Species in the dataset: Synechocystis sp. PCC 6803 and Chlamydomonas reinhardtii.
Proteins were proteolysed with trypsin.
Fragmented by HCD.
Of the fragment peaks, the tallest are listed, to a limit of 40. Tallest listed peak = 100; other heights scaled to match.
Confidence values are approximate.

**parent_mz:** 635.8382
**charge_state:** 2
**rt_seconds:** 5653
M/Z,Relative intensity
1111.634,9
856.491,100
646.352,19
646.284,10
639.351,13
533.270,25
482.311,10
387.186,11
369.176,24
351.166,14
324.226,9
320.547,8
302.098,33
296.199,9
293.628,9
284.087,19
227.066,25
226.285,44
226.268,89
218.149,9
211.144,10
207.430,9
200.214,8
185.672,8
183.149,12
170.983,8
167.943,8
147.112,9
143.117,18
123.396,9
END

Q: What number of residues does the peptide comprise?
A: Residues: 11.

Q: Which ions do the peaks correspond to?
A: 147.112 = y1, 183.149 = IP-CO internal, 211.144 = IP internal, 218.149 = y2, 227.066 = b2-H2O, 284.087 = b3-H2O, 302.098 = b3, 324.226 = IPI internal, 533.270 = y4, 639.351 = PILWE internal, 646.352 = y5, 856.491 = y7

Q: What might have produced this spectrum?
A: EDGIPILWEAK, near certain

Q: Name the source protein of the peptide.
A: phosphoribosylglycinamide formyltransferase 1 (CHLRE_12g550700v5, A0A2K3D664, Chlamydomonas reinhardtii), residues 289 to 299.

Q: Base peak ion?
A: The signal at m/z 856.491 corresponds to y7, namely the last 7 residues (PILWEAK), charge 1+.

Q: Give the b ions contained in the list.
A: b3.